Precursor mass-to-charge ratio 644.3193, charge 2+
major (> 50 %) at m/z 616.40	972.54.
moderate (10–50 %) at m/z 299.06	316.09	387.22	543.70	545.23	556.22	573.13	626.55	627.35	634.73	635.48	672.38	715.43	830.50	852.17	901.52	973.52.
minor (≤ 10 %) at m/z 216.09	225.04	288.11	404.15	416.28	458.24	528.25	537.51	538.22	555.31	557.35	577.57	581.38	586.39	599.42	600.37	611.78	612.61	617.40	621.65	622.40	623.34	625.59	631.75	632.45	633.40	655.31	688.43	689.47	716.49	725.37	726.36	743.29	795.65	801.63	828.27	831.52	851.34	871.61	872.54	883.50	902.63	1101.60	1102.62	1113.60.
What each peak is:
416.28	y3
545.23	y4
616.40	y5
715.43	y6
830.50	y7
901.52	y8
972.54	y9
1101.60	y10
316.09	b2
387.22	b3
458.24	b4
573.13	b5
672.38	b6
743.29	b7
872.54	b8
1113.60	b10
528.25	y4-NH3
599.42	y5-NH3
883.50	y8-H2O
555.31	b5-H2O
556.22	b5-NH3
725.37	b7-H2O
288.11	a2
635.48	prec-H2O^2
557.35	b5-NH3 iso1
617.40	y5 iso1
716.49	y6 iso1
831.52	y7 iso1
902.63	y8 iso1
973.52	y9 iso1
1102.62	y10 iso1
Peptide: WEAADVAEQLR - near certain
Modifications: none | Molecular formula: C56H86N16O19 | Theoretical neutral mass: 1286.6255 Da | Matched intensity: 69% | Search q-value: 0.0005

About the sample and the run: The sample was digested using trypsin. MS instrument: LTQ Orbitrap Velos | fragmentation: CID. The fragment scans are low resolution (about ±0.5 m/z).